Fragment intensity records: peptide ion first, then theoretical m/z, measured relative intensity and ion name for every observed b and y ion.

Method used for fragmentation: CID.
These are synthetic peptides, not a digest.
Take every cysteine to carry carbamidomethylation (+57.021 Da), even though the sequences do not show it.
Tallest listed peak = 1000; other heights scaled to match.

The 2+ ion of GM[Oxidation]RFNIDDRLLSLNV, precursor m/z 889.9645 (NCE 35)
1418.7638 (Intensität 42) (y12)
1347.6838 (Intensität 1) (b11)
1271.6954 (Intensität 21) (y11)
1234.5997 (Intensität 3) (b10)
1157.6525 (Intensität 17) (y10)
1121.5156 (Intensität 9) (b9)
1044.5684 (Intensität 33) (y9)
965.4146 (Intensität 325) (b8)
929.5414 (Intensität 1000) (y8)
861.4538 (Intensität 26) (y14++)
850.3876 (Intensität 630) (b7)
814.5145 (Intensität 698) (y7)
774.4036 (Intensität 45) (b13++)
735.3607 (Intensität 28) (b6)
717.8616 (Intensität 34) (b12++)
674.3455 (Intensität 37) (b11++)
658.4134 (Intensität 12) (y6)
636.3513 (Intensität 2) (y11++)
622.2766 (Intensität 9) (b5)
617.8035 (Intensität 10) (b10++)
579.3299 (Intensität 2) (y10++)
561.2615 (Intensität 22) (b9++)
545.3293 (Intensität 6) (y5)
522.7878 (Intensität 1) (y9++)
508.2337 (Intensität 5) (b4)
483.2109 (Intensität 4) (b8++)
432.2453 (Intensität 8) (y4)
361.1653 (Intensität 7) (b3)
345.2133 (Intensität 3) (y3)

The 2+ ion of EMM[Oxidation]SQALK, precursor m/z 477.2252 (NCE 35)
824.4005 (Intensität 38) (y7)
807.3375 (Intensität 92) (b7)
694.2535 (Intensität 37) (b6)
693.3600 (Intensität 54) (y6)
623.2164 (Intensität 31) (b5)
546.3246 (Intensität 193) (y5)
495.1578 (Intensität 14) (b4)
459.2926 (Intensität 1000) (y4)
412.7039 (Intensität 38) (y7++)
408.1258 (Intensität 87) (b3)
347.1836 (Intensität 38) (y6++)
331.2340 (Intensität 113) (y3)
273.6659 (Intensität 11) (y5++)
261.0904 (Intensität 35) (b2)
260.1969 (Intensität 49) (y2)
230.1499 (Intensität 15) (y4++)
147.1128 (Intensität 118) (y1)

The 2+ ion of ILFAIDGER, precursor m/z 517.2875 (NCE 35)
920.4836 (Intensität 23) (y8)
859.4560 (Intensität 12) (b8)
807.3995 (Intensität 1000) (y7)
730.4134 (Intensität 5) (b7)
673.3920 (Intensität 45) (b6)
660.3311 (Intensität 191) (y6)
589.2940 (Intensität 203) (y5)
558.3650 (Intensität 100) (b5)
476.2100 (Intensität 185) (y4)
460.7455 (Intensität 17) (y8++)
445.2809 (Intensität 132) (b4)
404.2034 (Intensität 150) (y7++)
374.2438 (Intensität 96) (b3)
361.1830 (Intensität 74) (y3)
304.1616 (Intensität 9) (y2)
295.1506 (Intensität 2) (y5++)
227.1754 (Intensität 261) (b2)
175.1190 (Intensität 7) (y1)

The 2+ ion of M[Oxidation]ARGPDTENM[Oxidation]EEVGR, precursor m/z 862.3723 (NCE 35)
1549.6257 (Intensität 6) (b14)
1492.6042 (Intensität 13) (b13)
1393.5359 (Intensität 83) (b12)
1349.5638 (Intensität 75) (y12)
1292.5424 (Intensität 32) (y11)
1264.4933 (Intensität 80) (b11)
1195.4895 (Intensität 12) (y10)
1135.4507 (Intensität 15) (b10)
1080.4626 (Intensität 1000) (y9)
988.4153 (Intensität 12) (b9)
979.4149 (Intensität 13) (y8)
874.3723 (Intensität 69) (b8)
850.3723 (Intensität 83) (y7)
788.8546 (Intensität 51) (y14++)
753.3361 (Intensität 91) (y13++)
746.8058 (Intensität 32) (b13++)
745.3298 (Intensität 11) (b7)
736.3294 (Intensität 33) (y6)
697.2715 (Intensität 34) (b12++)
675.2855 (Intensität 18) (y12++)
644.2820 (Intensität 965) (b6)
598.2484 (Intensität 4) (y10++)
589.2940 (Intensität 21) (y5)
540.7349 (Intensität 9) (y9++)
529.2551 (Intensität 15) (b5)
494.7113 (Intensität 2) (b9++)
490.2111 (Intensität 2) (y8++)
460.2514 (Intensität 114) (y4)
432.2024 (Intensität 11) (b4)
425.6898 (Intensität 4) (y7++)
375.1809 (Intensität 25) (b3)
331.2088 (Intensität 122) (y3)

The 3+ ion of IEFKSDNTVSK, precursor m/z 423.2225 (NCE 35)
1034.5153 (Intensität 1) (b9)
935.4469 (Intensität 1) (b8)
878.4578 (Intensität 1) (y8)
834.3992 (Intensität 1) (b7)
750.3629 (Intensität 42) (y7)
720.3563 (Intensität 1) (b6)
663.3308 (Intensität 5) (y6)
605.3293 (Intensität 2) (b5)
577.7880 (Intensität 343) (y10++)
548.3038 (Intensität 101) (y5)
518.2973 (Intensität 6) (b4)
517.7613 (Intensität 7) (b9++)
513.2667 (Intensität 1000) (y9++)
468.2271 (Intensität 7) (b8++)
439.7325 (Intensität 24) (y8++)
434.2609 (Intensität 12) (y4)
390.2024 (Intensität 24) (b3)
375.6851 (Intensität 5) (y7++)
360.6818 (Intensität 11) (b6++)
333.2133 (Intensität 18) (y3)
303.1683 (Intensität 3) (b5++)
243.1339 (Intensität 128) (b2)
234.1448 (Intensität 10) (y2)
217.6341 (Intensität 3) (y4++)
167.1103 (Intensität 1) (y3++)
147.1128 (Intensität 4) (y1)

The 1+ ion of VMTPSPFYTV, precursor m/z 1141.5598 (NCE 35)
1042.4915 (Intensität 17) (y9)
1024.4808 (Intensität 227) (b9)
923.4332 (Intensität 289) (b8)
911.4509 (Intensität 573) (y8)
810.4033 (Intensität 1000) (y7)
760.3698 (Intensität 71) (b7)
713.3505 (Intensität 40) (y6)
626.3184 (Intensität 463) (y5)
613.3014 (Intensität 2) (b6)
529.2657 (Intensität 3) (y4)
516.2487 (Intensität 4) (b5)
429.2166 (Intensität 23) (b4)
382.1973 (Intensität 12) (y3)
332.1638 (Intensität 3) (b3)

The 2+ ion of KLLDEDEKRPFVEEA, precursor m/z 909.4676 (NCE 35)
1689.8330 (Intensität 50) (y14)
1599.8376 (Intensität 3) (b13)
1576.7489 (Intensität 125) (y13)
1470.7952 (Intensität 74) (b12)
1463.6649 (Intensität 278) (y12)
1371.7267 (Intensität 61) (b11)
1348.6379 (Intensität 449) (y11)
1224.6583 (Intensität 6) (b10)
1219.5953 (Intensität 240) (y10)
1127.6055 (Intensität 564) (b9)
1104.5684 (Intensität 449) (y9)
975.5258 (Intensität 636) (y8)
971.5044 (Intensität 302) (b8)
864.9438 (Intensität 1000) (b14++)
847.4308 (Intensität 523) (y7)
845.4202 (Intensität 556) (y14++)
843.4094 (Intensität 365) (b7)
800.4225 (Intensität 832) (b13++)
788.8781 (Intensität 542) (y13++)
735.9012 (Intensität 306) (b12++)
732.3361 (Intensität 111) (y12++)
714.3668 (Intensität 297) (b6)
691.3297 (Intensität 357) (y6)
686.3670 (Intensität 127) (b11++)
674.8226 (Intensität 115) (y11++)
610.3013 (Intensität 12) (y10++)
599.3399 (Intensität 53) (b5)
594.2770 (Intensität 9) (y5)
564.3064 (Intensität 52) (b9++)
488.2665 (Intensität 23) (y8++)
486.2558 (Intensität 13) (b8++)
470.2973 (Intensität 263) (b4)
447.2086 (Intensität 38) (y4)
424.2191 (Intensität 41) (y7++)
422.2083 (Intensität 25) (b7++)
355.2704 (Intensität 73) (b3)
348.1401 (Intensität 28) (y3)

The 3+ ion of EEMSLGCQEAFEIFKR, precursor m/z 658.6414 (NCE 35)
1411.5504 (Intensität 1) (b12)
1282.5078 (Intensität 1) (b11)
1135.4395 (Intensität 1) (b10)
1039.5571 (Intensität 6) (y8)
922.9371 (Intensität 6) (y15++)
910.5145 (Intensität 7) (y7)
858.4158 (Intensität 98) (y14++)
839.4774 (Intensität 4) (y6)
807.3011 (Intensität 3) (b7)
792.8956 (Intensität 234) (y13++)
749.3796 (Intensität 213) (y12++)
692.8375 (Intensität 1000) (y11++)
664.3268 (Intensität 8) (y10++)
647.2705 (Intensität 58) (b6)
590.2490 (Intensität 12) (b5)
584.3115 (Intensität 40) (y9++)
563.3664 (Intensität 10) (y4)
520.2822 (Intensität 13) (y8++)
477.1650 (Intensität 4) (b4)
455.7609 (Intensität 5) (y7++)
450.2823 (Intensität 4) (y3)
420.2423 (Intensität 7) (y6++)
390.1329 (Intensität 13) (b3)
346.7081 (Intensität 2) (y5++)
303.2139 (Intensität 2) (y2)
282.1868 (Intensität 2) (y4++)
259.0925 (Intensität 10) (b2)
225.6448 (Intensität 1) (y3++)

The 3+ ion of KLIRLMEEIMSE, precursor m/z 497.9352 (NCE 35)
1126.6653 (Intensität 1) (b9)
1013.5812 (Intensität 1) (b8)
981.4268 (Intensität 1) (y8)
884.5386 (Intensität 1) (b7)
868.3427 (Intensität 1) (y7)
755.4960 (Intensität 1) (b6)
737.3022 (Intensität 1) (y6)
682.3516 (Intensität 6) (y11++)
672.8726 (Intensität 647) (b11++)
629.3565 (Intensität 1000) (b10++)
625.8096 (Intensität 2) (y10++)
624.4556 (Intensität 4) (b5)
608.2596 (Intensität 6) (y5)
569.2676 (Intensität 1) (y9++)
563.8363 (Intensität 113) (b9++)
511.3715 (Intensität 1) (b4)
507.2943 (Intensität 32) (b8++)
479.2170 (Intensität 11) (y4)
442.7729 (Intensität 9) (b7++)
378.2516 (Intensität 3) (b6++)
366.1329 (Intensität 31) (y3)
355.2704 (Intensität 2) (b3)
256.1894 (Intensität 1) (b4++)
242.1863 (Intensität 2) (b2)
235.0925 (Intensität 200) (y2)
178.1388 (Intensität 1) (b3++)
148.0604 (Intensität 39) (y1)

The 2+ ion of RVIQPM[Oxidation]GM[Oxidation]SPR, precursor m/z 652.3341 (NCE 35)
1147.5598 (Intensität 227) (y10)
1129.5493 (Intensität 71) (b10)
1048.4915 (Intensität 90) (y9)
1032.4965 (Intensität 311) (b9)
945.4645 (Intensität 105) (b8)
935.4073 (Intensität 20) (y8)
807.3488 (Intensität 329) (y7)
798.4291 (Intensität 115) (b7)
741.4076 (Intensität 167) (b6)
710.2960 (Intensität 32) (y6)
594.3722 (Intensität 95) (b5)
563.2606 (Intensität 167) (y5)
524.7493 (Intensität 32) (y9++)
506.2391 (Intensität 103) (y4)
497.3195 (Intensität 1000) (b4)
473.2359 (Intensität 31) (b8++)
468.2073 (Intensität 44) (y8++)
404.1780 (Intensität 59) (y7++)
399.7182 (Intensität 8) (b7++)
369.2609 (Intensität 157) (b3)
359.2037 (Intensität 110) (y3)
272.1717 (Intensität 333) (y2)
256.1768 (Intensität 71) (b2)